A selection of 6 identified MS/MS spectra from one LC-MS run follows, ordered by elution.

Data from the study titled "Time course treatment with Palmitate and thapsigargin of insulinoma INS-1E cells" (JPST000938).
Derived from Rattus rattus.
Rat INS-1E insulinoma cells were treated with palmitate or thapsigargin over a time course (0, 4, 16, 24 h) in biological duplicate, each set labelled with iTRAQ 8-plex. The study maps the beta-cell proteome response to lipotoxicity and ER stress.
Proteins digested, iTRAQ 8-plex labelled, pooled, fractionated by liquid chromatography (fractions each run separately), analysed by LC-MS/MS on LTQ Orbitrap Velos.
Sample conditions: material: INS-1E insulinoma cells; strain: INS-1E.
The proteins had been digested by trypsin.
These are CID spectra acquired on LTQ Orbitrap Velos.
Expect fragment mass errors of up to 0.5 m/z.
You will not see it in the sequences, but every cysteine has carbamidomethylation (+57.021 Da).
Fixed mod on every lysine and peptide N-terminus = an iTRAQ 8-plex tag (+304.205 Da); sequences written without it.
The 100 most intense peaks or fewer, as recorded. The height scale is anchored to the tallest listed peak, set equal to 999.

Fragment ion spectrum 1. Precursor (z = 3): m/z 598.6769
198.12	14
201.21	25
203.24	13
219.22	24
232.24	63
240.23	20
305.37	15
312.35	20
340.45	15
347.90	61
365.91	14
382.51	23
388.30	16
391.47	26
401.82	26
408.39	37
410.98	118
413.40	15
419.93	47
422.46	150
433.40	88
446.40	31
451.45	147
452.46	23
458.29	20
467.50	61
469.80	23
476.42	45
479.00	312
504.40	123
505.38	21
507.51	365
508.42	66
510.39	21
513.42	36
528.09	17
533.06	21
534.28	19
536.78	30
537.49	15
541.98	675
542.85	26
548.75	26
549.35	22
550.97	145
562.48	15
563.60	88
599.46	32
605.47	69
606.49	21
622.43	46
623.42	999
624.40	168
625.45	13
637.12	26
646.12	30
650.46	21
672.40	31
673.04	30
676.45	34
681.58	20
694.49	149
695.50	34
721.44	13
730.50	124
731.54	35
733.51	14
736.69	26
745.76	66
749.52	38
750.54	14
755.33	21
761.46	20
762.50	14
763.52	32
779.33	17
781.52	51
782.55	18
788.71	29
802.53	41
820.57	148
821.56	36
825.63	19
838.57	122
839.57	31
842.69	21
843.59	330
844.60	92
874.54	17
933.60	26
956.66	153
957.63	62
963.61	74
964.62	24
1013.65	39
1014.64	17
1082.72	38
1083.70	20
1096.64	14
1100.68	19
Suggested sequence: QAPEILGSAN[Deamidated]GK
Estimated probability: 98%
Runners-up: none found
What each peak is: 410.98 is y6-H2O++ | 419.93 is y6++ | 422.46 is b5++ | 433.40 is b1 | 451.45 is y1 | 452.46 is y1 M+1 | 479.00 is b6++ | 504.40 is b2 | 505.38 is b2 M+1 | 507.51 is b7++ | 533.06 is y8++ | 541.98 is b8-H2O++ | 550.97 is b8++ | 605.47 is y3-H2O | 623.42 is y3 | 624.40 is y3 M+1 | 646.12 is y10++ | 676.45 is y4-H2O | 681.58 is y11++ | 694.49 is y4 | 695.50 is y4 M+1 | 730.50 is b4 | 731.54 is b4 M+1 | 763.52 is y5-H2O | 781.52 is y5 | 782.55 is y5 M+1 | 820.57 is y6-H2O | 838.57 is y6 | 839.57 is y6 M+1 | 843.59 is b5 | 844.60 is b5 M+1 | 956.66 is b6 | 957.63 is b6 M+1 | 1013.65 is b7 | 1014.64 is b7 M+1 | 1082.72 is b8-H2O | 1100.68 is b8

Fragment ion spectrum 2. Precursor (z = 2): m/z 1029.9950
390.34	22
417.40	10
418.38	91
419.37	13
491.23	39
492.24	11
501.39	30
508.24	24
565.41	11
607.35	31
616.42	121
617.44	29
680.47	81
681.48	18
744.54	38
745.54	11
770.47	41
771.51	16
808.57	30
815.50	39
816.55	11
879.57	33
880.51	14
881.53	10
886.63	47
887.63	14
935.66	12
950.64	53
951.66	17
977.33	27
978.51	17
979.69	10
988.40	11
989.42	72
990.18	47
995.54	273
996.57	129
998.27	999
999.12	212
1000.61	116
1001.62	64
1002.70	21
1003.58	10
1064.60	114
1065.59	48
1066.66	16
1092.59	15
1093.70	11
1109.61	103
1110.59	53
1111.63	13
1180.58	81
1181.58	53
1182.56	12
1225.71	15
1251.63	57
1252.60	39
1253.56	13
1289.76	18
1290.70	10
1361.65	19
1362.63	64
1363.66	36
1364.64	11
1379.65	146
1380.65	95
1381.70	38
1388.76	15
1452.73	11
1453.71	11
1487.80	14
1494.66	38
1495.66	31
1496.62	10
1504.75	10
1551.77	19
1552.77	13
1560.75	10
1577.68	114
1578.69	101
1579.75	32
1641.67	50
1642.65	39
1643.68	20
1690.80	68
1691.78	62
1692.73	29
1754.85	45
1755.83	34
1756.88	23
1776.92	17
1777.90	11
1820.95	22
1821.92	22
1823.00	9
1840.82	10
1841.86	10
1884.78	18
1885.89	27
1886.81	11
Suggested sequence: IM[Oxidation]DQAANPQYVW[Dioxidation]DR
Estimated probability: 90%
Runners-up: none found
What each peak is: 390.34 is a1 | 418.38 is b1 | 419.37 is b1 M+1 | 491.23 is y3-NH3 | 492.24 is y3-NH3 M+1 | 508.24 is y3 | 607.35 is y4 | 680.47 is b3 | 681.48 is b3 M+1 | 770.47 is y5 | 771.51 is y5 M+1 | 808.57 is b4 | 879.57 is b5 | 950.64 is b6 | 951.66 is b6 M+1 | 995.54 is y7 | 996.57 is y7 M+1 | 1064.60 is b7 | 1065.59 is b7 M+1 | 1109.61 is y8 | 1110.59 is y8 M+1 | 1180.58 is y9 | 1181.58 is y9 M+1 | 1251.63 is y10 | 1252.60 is y10 M+1 | 1362.63 is y11-NH3 | 1363.66 is y11-NH3 M+1 | 1379.65 is y11 | 1380.65 is y11 M+1 | 1452.73 is b10 | 1453.71 is b10 M+1 | 1494.66 is y12 | 1495.66 is y12 M+1 | 1641.67 is y13 | 1642.65 is y13 M+1

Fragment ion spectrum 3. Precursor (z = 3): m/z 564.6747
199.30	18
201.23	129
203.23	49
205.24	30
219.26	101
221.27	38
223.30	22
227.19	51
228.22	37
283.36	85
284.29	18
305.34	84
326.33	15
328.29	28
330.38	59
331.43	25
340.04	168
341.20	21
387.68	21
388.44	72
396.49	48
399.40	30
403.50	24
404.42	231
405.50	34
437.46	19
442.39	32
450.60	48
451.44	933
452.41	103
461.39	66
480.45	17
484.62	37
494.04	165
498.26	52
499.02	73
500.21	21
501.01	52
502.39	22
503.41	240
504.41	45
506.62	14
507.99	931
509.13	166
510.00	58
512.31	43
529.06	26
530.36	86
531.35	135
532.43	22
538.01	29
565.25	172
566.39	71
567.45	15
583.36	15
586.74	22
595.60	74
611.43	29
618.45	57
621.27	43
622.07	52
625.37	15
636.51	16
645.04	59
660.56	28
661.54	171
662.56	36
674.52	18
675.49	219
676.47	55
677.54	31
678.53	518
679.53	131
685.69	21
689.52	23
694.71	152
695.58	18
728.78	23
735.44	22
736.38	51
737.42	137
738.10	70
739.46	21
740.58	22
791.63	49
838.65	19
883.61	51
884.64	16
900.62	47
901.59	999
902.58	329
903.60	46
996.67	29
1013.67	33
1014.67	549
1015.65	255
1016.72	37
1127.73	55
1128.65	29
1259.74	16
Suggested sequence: VVN[Deamidated]GPEILNK
Estimated probability: 98%
Runners-up: none found
What each peak is: 283.36 is y2++ | 340.04 is y3++ | 404.42 is b1 | 405.50 is b1 M+1 | 451.44 is y1 | 452.41 is y1 M+1 | 503.41 is b2 | 504.41 is b2 M+1 | 507.99 is b7++ | 538.01 is y7++ | 595.60 is y8++ | 618.45 is b3 | 645.04 is y9++ | 660.56 is y3-H2O | 661.54 is y3-NH3 | 662.56 is y3-NH3 M+1 | 675.49 is b4 | 676.47 is b4 M+1 | 678.53 is y3 | 679.53 is y3 M+1 | 791.63 is y4 | 883.61 is b6-H2O | 884.64 is b6-H2O M+1 | 901.59 is b6 | 902.58 is b6 M+1 | 996.67 is b7-H2O | 1014.67 is b7 | 1015.65 is b7 M+1 | 1127.73 is b8 | 1128.65 is b8 M+1

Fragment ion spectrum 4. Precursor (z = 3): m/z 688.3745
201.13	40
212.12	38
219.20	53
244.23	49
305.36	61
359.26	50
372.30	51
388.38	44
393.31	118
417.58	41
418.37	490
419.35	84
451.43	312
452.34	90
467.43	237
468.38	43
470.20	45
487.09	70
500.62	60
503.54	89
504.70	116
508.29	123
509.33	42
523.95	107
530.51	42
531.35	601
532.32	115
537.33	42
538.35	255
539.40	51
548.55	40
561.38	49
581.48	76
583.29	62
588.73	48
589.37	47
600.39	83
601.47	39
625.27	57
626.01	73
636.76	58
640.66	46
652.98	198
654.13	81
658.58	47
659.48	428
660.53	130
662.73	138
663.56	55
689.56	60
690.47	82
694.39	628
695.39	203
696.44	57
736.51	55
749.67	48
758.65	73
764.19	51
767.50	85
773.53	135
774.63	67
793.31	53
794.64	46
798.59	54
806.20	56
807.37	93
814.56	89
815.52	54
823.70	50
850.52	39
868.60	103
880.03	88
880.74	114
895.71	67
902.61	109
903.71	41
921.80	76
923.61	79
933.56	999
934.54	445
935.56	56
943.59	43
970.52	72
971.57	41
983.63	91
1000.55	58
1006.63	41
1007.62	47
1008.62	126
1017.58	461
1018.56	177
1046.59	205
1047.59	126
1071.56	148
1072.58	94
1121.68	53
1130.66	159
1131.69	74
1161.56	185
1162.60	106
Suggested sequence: LLQNEDLGT[Dehydrated]VYLNER
Estimated probability: 85%
Runners-up: other (15%)
What each peak is: 418.37 is b1 | 419.35 is b1 M+1 | 467.43 is y8++ | 523.95 is y9++ | 531.35 is y4 | 532.32 is y4 M+1 | 581.48 is y10++ | 659.48 is b3 | 660.53 is b3 M+1 | 694.39 is y5 | 695.39 is y5 M+1 | 773.53 is b4 | 774.63 is b4 M+1 | 814.56 is b12-H2O++ or y14-H2O++ | 880.74 is b13++ | 902.61 is b5 | 903.71 is b5 M+1 | 933.56 is y8 | 934.54 is y8 M+1 | 1000.55 is b6-NH3 | 1017.58 is b6 | 1018.56 is b6 M+1 | 1046.59 is y9 | 1047.59 is y9 M+1 | 1130.66 is b7 | 1131.69 is b7 M+1 | 1161.56 is y10 | 1162.60 is y10 M+1

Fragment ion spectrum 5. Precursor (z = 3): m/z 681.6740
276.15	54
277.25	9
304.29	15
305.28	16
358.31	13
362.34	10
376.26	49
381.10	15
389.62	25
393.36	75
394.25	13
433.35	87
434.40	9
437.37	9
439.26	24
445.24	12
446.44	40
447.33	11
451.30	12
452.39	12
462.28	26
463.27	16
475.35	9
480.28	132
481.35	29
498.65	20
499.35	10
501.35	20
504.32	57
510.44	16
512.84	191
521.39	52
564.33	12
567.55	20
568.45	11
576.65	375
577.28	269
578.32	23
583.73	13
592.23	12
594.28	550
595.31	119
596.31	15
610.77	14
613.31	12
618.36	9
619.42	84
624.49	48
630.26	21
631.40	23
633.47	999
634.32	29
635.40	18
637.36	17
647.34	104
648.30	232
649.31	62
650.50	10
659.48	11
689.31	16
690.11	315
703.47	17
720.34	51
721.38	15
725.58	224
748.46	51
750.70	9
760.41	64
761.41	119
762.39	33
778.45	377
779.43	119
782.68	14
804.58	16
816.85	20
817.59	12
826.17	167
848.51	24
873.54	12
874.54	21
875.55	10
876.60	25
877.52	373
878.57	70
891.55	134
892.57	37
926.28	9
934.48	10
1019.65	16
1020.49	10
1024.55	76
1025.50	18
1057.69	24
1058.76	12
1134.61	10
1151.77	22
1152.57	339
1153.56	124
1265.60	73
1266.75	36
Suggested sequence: QADEEFQILANSW[Dioxidation]R
Estimated probability: 90%
Runners-up: none found
What each peak is: 376.26 is y2-NH3 | 393.36 is y2 | 394.25 is y2 M+1 | 433.35 is b1 | 434.40 is b1 M+1 | 446.44 is y7++ | 462.28 is y3-H2O | 480.28 is y3 | 481.35 is y3 M+1 | 501.35 is y8-H2O++ | 504.32 is b2 | 512.84 is b6++ | 576.65 is b7++ | 594.28 is y4 | 595.31 is y4 M+1 | 619.42 is b3 | 624.49 is b8-H2O++ | 633.47 is b8++ | 647.34 is y5-H2O | 648.30 is y5-NH3 or y10++ | 690.11 is b9++ | 725.58 is b10++ | 748.46 is b4 | 760.41 is y6-H2O | 761.41 is y6-NH3 or y12-H2O++ | 778.45 is y6 | 779.43 is y6 M+1 | 826.17 is b12++ | 874.54 is y7-NH3 | 875.55 is y7-NH3 M+1 | 877.52 is b5 | 878.57 is b5 M+1 | 891.55 is y7 | 892.57 is y7 M+1 | 1024.55 is b6 | 1025.50 is b6 M+1 | 1152.57 is b7 | 1153.56 is b7 M+1 | 1265.60 is b8 | 1266.75 is b8 M+1

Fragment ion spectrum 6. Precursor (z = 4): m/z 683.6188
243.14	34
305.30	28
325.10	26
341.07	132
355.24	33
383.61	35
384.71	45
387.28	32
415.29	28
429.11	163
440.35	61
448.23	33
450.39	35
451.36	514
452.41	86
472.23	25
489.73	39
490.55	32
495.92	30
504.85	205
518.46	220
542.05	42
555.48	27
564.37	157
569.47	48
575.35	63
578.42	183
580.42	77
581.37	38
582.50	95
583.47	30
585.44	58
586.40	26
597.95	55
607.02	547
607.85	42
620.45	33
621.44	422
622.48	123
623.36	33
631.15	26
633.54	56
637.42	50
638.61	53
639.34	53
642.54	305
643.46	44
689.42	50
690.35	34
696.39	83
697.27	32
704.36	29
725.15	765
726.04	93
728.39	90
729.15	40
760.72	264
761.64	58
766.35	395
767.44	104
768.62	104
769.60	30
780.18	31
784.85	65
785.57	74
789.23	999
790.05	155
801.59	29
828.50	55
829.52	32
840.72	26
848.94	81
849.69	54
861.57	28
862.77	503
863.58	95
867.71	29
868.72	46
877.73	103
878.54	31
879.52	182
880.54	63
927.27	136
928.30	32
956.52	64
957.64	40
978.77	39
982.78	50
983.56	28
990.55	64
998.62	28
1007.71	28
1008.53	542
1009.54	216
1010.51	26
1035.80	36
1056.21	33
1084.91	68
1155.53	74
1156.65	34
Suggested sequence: GW[Dioxidation]GELEFGAGDLQGPLFGLK
Estimated probability: 85%
Runners-up: other (15%)
What each peak is: 451.36 is y1 | 452.41 is y1 M+1 | 504.85 is b6++ | 518.46 is y7++ | 564.37 is y2 | 578.42 is b7++ | 580.42 is b2 | 581.37 is b2 M+1 | 582.50 is y8++ | 607.02 is b8++ | 621.44 is y3 | 622.48 is y3 M+1 | 637.42 is b3 | 642.54 is b9++ | 696.39 is y10++ | 725.15 is y11++ | 728.39 is b11++ | 760.72 is y12++ | 766.35 is b4 | 767.44 is b4 M+1 | 768.62 is y4 | 769.60 is y4 M+1 | 789.23 is y13++ | 848.94 is b13++ | 862.77 is y14++ | 877.73 is b14++ | 879.52 is b5 | 880.54 is b5 M+1 | 927.27 is y15++ | 990.55 is b6-H2O | 1008.53 is b6 | 1009.54 is b6 M+1 | 1155.53 is b7 | 1156.65 is b7 M+1